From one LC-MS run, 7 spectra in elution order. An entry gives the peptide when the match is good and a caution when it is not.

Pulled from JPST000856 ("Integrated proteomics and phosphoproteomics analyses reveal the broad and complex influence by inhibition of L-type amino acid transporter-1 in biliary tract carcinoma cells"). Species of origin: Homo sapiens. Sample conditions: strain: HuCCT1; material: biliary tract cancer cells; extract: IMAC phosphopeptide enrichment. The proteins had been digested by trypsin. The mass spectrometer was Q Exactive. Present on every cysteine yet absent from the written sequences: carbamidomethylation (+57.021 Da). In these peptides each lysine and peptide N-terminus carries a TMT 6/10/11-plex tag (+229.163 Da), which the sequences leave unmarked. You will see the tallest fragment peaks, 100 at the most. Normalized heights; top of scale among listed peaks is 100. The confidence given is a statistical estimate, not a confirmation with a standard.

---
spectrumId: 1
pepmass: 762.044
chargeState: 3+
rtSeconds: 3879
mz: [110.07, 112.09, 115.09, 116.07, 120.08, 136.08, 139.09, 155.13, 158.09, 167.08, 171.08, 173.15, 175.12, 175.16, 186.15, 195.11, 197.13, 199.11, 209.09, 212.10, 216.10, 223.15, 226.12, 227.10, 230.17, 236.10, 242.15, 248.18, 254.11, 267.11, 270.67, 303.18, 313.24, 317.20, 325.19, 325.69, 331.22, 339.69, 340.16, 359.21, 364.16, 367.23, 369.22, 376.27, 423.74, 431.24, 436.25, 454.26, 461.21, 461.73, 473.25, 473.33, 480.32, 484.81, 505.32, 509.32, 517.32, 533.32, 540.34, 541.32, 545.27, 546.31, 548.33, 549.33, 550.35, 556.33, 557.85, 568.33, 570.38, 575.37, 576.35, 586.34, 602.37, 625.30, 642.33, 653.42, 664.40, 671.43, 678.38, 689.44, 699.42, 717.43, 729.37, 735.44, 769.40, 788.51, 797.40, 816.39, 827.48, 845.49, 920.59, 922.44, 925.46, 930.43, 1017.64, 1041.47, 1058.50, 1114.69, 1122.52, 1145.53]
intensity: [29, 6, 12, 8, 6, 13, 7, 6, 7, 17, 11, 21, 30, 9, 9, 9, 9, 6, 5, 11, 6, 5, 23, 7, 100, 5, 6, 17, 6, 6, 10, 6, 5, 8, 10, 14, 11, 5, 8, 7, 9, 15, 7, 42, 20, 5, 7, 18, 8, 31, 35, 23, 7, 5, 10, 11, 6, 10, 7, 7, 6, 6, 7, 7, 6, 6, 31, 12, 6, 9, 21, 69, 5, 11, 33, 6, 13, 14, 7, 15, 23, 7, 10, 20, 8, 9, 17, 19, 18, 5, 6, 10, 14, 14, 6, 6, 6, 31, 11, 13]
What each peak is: intact tag (230.17); b4-H3PO4 (586.34); b3-H3PO4 (473.25); y5 (642.33); y1 (175.12); b5-H3PO4 (699.42); y7 (816.39); b6-H3PO4 (827.48); b5 (797.40); y8 (930.43); b6 (925.46); y10 (1145.53); y5-NH3 (625.30); y6 (729.37); a5 (769.40); b1 (317.20); int(PNQ) (340.16); y1-NH3 (158.09); y9-NH3 (1041.47); y4 (545.27); y9 (1058.50); imm. R-NH3 (112.09); y2 (303.18); y3 (431.24)
Peptide candidates:
  SSS[Phospho]LIQLTSQNSSPNQQR (more likely than not)
  SS[Phospho]SLIQLTSQNSSPNQQR (less likely)
These differ only in where the modification sits.
Protein match: Cleavage and polyadenylation specificity factor subunit 4 (CPSF4, O95639)

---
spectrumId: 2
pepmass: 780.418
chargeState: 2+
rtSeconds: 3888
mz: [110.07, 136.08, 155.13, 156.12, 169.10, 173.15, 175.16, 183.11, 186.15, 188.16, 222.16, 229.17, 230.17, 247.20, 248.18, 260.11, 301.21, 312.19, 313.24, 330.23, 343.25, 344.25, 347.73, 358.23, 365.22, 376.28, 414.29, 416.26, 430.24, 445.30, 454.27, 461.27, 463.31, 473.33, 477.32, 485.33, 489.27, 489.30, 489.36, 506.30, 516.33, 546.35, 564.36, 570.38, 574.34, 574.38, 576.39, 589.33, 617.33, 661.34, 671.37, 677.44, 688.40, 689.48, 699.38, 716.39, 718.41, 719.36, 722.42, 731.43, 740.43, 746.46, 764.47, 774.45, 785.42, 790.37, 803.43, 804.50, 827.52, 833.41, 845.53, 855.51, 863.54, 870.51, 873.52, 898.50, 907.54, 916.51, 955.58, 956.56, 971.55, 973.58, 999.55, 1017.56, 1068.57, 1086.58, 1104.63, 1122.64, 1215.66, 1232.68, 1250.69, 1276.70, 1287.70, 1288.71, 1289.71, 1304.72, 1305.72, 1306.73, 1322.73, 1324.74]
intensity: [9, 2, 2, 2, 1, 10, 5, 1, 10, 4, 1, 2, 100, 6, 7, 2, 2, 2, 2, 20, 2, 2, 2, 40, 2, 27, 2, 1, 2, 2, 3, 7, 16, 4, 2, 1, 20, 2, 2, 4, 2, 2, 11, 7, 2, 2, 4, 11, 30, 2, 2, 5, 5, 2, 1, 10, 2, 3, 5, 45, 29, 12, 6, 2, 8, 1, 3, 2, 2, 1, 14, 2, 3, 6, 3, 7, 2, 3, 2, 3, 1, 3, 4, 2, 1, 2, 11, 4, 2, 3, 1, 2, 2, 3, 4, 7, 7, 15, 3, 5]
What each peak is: intact tag (230.17); precursor-H3PO4++ (731.43); b1 (358.23); b3 (617.33); y1 (376.28); a1 (330.23); b2 (489.27); y2 (463.31); y6-H3PO4 (845.53); y5-H3PO4 (746.46); a3 (589.33); y8-H3PO4 (1104.63); y3 (564.36); b4 (716.39); b5-H3PO4 (785.42); a2 (461.27); b6-H3PO4 (898.50); y4 (677.44); a4 (688.40); b7-H3PO4 (999.55); y7-H3PO4 (973.58); int(MQ) (260.11); b8-H3PO4 (1086.58); y2-H2O (445.30); y3-H2O (546.35)
Peptide candidates:
  QMQVS[Phospho]LTSK (highly likely)
Matched intensity: 61%; Protein match: Proteinase-activated receptor 2 (F2RL1, P55085); Residues whose order the peaks leave open: none

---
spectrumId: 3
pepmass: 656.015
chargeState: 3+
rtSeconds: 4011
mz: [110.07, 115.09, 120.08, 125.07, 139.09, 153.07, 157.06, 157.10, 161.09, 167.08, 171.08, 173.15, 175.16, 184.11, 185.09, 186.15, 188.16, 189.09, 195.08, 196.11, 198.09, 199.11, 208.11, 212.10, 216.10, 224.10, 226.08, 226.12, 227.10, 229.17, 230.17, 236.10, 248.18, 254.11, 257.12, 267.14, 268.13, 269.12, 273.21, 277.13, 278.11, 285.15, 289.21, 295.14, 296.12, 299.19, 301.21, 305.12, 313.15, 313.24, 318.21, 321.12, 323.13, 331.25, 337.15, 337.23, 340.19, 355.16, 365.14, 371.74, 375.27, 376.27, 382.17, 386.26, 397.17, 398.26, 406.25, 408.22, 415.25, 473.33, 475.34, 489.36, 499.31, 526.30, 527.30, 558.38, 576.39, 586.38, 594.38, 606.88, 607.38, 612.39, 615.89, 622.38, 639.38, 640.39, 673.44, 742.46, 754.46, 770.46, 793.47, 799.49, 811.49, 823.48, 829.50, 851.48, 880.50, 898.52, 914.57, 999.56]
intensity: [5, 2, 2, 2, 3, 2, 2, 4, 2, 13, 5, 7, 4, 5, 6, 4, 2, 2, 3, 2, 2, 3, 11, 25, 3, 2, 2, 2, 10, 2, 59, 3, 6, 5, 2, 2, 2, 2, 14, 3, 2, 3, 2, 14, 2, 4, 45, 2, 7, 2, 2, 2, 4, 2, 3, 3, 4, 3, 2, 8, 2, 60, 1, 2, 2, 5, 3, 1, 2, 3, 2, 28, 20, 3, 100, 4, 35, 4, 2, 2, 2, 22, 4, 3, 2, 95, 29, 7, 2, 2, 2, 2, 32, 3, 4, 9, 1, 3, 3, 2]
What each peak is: b3 (527.30); b4 (640.39); y1 (376.27); intact tag (230.17); b1 (301.21); y3 (576.39); y4 (673.44); y2 (489.36); int(PN) (212.10); a4 (612.39); a3 (499.31); int(PNT-H2O) (295.14); a1 (273.21); int(PS-H2O) (167.08); int(PE) (227.10); b6 (851.48); y5-H3PO4++ (371.74); y5-H3PO4 (742.46); int(PNT) (313.15); int(PS) (185.09); int(TS-H2O) (171.08); int(PN-CO) (184.11); b2 (398.26); int(PS-CO) (157.10); y3-H2O (558.38); y6-H3PO4 (829.50); int(PEL) (340.19); int(NT) (216.10); b4-H2O (622.38); y4++ (337.23); a6 (823.48); int(PE-CO) (199.11); int(NT-H2O) (198.09); y6-H3PO4++ (415.25); int(TS-CO) (161.09); int(TS) (189.09)
Peptide candidates:
  APELPNTSSS[Phospho]PSLK (highly likely)
Matched intensity: 77%; Protein match: Transcription factor SOX-13 (SOX13, Q9UN79); Residues whose order the peaks leave open: P5-N6, T7-S10

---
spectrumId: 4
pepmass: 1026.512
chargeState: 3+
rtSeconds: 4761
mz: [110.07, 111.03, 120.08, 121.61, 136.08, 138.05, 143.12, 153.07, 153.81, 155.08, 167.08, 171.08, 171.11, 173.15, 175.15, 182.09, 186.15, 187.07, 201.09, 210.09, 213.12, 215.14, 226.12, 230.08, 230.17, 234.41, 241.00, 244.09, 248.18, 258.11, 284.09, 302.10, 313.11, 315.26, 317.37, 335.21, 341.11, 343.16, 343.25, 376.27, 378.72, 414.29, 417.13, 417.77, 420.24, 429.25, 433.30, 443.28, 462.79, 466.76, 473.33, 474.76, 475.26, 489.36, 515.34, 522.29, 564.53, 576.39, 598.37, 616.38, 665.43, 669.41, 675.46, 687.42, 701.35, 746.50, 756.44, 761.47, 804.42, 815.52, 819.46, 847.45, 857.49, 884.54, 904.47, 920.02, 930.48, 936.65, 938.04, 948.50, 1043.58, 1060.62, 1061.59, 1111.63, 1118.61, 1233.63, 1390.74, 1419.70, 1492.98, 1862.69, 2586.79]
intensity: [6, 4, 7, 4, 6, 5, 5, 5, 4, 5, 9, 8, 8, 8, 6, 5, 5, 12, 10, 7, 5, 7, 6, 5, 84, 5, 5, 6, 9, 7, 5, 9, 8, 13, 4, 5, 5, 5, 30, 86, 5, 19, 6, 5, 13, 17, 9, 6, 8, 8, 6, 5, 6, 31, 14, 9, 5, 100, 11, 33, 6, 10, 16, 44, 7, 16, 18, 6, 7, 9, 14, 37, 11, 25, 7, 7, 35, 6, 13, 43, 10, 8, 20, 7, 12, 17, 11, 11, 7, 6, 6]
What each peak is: y3 (576.39); y1 (376.27); intact tag (230.17); b5 (687.42); b7 (948.50); b6 (847.45); b7-H2O (930.48); b4 (616.38); y2 (489.36); b1 (343.25); b8 (1061.59); b2 (414.29); b10 (1233.63); y4 (675.46); y5 (746.50); b3 (515.34); a6 (819.46); a1 (315.26); int(GE) (187.07); b9 (1118.61); b4-H2O (598.37); b12 (1419.70); y13-H3PO4 (1390.74); b8-H2O (1043.58); int(EA) (201.09); b5-H2O (669.41); y6-H3PO4 (815.52); int(DGE) (302.10); y9-H3PO4 (1060.62); int(LG) (171.11); int(TL) (215.14); int(GEA) (258.11); int(GAD) (244.09); int(LGDG) (343.16); int(DGE-H2O) (284.09); int(LG-CO) (143.12); int(GDG) (230.08)
Peptide candidates:
  LATTACTLGDGEAVGADSGTSS[Phospho]AVSLK (more likely than not)
  LATTACTLGDGEAVGADSGTS[Phospho]SAVSLK (less likely)
  LATTACTLGDGEAVGADSGT[Phospho]SSAVSLK (less likely)
These differ only in where the modification sits.
Protein match: SUN domain-containing protein 1 (SUN1, O94901)

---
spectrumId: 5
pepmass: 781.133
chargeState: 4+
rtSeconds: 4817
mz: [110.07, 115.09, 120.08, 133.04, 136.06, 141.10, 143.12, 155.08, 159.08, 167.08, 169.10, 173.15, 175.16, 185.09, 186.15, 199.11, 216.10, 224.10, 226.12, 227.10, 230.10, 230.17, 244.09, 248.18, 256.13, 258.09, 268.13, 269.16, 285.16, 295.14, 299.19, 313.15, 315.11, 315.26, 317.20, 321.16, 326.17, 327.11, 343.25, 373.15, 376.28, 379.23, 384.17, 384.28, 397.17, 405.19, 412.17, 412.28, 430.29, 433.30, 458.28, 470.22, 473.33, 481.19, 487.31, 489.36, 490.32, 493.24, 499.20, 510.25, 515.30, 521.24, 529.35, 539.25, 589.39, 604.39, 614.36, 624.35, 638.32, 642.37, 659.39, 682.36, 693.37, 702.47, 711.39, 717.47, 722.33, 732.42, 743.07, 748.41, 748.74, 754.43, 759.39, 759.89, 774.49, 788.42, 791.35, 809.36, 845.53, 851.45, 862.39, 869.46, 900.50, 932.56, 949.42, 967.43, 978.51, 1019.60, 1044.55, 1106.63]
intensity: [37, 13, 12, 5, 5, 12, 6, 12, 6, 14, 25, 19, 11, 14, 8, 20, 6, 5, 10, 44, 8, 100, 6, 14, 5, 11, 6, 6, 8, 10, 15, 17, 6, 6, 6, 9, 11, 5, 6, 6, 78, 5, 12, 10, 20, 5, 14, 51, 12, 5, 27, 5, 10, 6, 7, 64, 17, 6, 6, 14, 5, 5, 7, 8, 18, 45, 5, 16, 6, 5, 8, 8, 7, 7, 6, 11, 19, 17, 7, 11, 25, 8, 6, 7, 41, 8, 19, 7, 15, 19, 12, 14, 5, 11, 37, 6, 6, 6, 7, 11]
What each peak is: intact tag (230.17); y1 (376.28); y2 (489.36); b2-H3PO4 (412.28); y3 (604.39); y5 (774.49); b7-H2O (949.42); b1 (397.17); b5-H2O (791.35); b4 (722.33); int(SPAG) (313.15); b4-H3PO4 (624.35); y6 (845.53); int(PGPC) (412.17); b7-H3PO4 (869.46); b2 (510.25); b6-H2O (862.39); int(LPD) (326.17); y9 (1106.63); y7 (932.56); y4 (717.47); int(PAG) (226.12); int(PAGSPE) (539.25); y11++ (682.36); y13++ isotope (759.89); b5 (809.36); int(GPC) (315.11); y8 (1019.60); int(PGPCS) (499.20); b5-H3PO4 (711.39); b7 (967.43); y13++ (759.39); int(AGS) (216.10); int(ASP) (256.13); imm. C(cam) (133.04)
Peptide candidates:
  S[Phospho]LPDSASPAGSPEVPGPCSSSAGLDLK (almost certain)
Matched intensity: 51%; Protein match: Ubiquitin carboxyl-terminal hydrolase MINDY-2 (MINDY2, Q8NBR6); Residues whose order the peaks leave open: P3-D4, A6-S7, P8-V14, P15-G16, P17-C18

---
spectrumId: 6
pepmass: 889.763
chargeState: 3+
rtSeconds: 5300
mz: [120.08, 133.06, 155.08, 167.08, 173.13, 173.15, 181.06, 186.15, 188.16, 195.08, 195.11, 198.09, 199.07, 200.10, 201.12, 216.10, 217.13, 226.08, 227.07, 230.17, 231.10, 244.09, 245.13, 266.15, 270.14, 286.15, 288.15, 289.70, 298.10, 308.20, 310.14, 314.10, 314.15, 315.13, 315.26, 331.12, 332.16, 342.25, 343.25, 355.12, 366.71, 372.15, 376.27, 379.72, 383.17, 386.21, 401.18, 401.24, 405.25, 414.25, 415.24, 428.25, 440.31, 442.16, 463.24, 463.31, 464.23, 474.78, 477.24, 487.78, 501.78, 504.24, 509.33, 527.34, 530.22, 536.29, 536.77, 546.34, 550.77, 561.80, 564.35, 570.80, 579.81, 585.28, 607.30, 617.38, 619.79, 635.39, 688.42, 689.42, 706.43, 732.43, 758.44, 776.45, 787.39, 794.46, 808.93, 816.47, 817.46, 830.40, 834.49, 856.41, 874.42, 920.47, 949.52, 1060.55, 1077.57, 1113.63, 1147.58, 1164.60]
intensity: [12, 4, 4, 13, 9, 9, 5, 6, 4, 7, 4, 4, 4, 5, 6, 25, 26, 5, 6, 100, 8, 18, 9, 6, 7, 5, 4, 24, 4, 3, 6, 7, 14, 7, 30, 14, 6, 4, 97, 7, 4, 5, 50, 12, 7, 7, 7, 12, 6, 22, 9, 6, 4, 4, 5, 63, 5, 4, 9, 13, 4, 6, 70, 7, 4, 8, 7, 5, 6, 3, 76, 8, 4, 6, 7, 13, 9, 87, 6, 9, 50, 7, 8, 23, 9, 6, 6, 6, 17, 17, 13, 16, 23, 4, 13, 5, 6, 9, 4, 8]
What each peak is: intact tag (230.17); b1 (343.25); y4 (635.39); y3 (564.35); b3-H3PO4 (509.33); y2 (463.31); y1 (376.27); y5 (706.43); a1 (315.26); int(PF-CO) (217.13); int(SQ) (216.10); b6-H3PO4 (874.42); int(QD) (244.09); y6-NH3 (817.46); int(SQD) (331.12); int(PFS-H2O) (314.15); y7 (949.52); y4-H2O (617.38); y6 (834.49); imm. F (120.08); int(SL-CO) (173.13); b5-H2O (787.39); int(PF) (245.13); y9 (1164.60); int(DQA) (315.13); b3 (607.30); int(SSL-H2O) (270.14); int(SL) (201.12); y5-H2O (688.42); y6-H2O (816.47); y8 (1077.57); int(PFS) (332.16); y8-NH3 (1060.55); y3-H2O (546.34); int(QDQ) (372.15); int(QA) (200.10); int(SQ-H2O) (198.09); b2 (440.31); int(SSL) (288.15); y9-NH3 (1147.58)
Peptide candidates:
  LPS[Phospho]PTS[Phospho]PFSSLSQDQAATSK (about even)
  LPS[Phospho]PTSPFS[Phospho]SLSQDQAATSK (less likely)
  LPS[Phospho]PT[Phospho]SPFSSLSQDQAATSK (less likely)
  LPS[Phospho]PTSPFSS[Phospho]LSQDQAATSK (less likely)
These differ only in where the modification sits.
Protein match: LIM domain only protein 7 (LMO7, Q8WWI1)

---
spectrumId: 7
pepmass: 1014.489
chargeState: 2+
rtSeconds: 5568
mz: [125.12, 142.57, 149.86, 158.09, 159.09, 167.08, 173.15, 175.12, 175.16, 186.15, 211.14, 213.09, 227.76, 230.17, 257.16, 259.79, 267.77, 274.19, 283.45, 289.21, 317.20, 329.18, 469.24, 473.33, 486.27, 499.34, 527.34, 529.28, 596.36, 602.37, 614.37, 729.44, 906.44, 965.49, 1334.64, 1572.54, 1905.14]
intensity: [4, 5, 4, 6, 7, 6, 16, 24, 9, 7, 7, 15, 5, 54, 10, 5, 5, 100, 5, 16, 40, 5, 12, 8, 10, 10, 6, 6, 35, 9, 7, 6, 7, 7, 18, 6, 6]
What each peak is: y2 (274.19); intact tag (230.17); b1 (317.20); b4-H3PO4 (596.36); y1 (175.12); y11 (1334.64); a1 (289.21); int(PD) (213.09); y4-NH3 (469.24); y2-NH3 (257.16); y4 (486.27); a3 (499.34); imm. W (159.09); precursor-H3PO4++ (965.49); int(PL) (211.14); y7 (906.44); b3 (527.34); y1-NH3 (158.09)
Peptide candidates:
  SPLS[Phospho]PTETFSWPDVR (highly likely)
Matched intensity: 75%; Protein match: Pleckstrin homology domain-containing family G member 3 (PLEKHG3, A1L390); Residues whose order the peaks leave open: P2-L3, P5-T8, F9-W11, P12-D13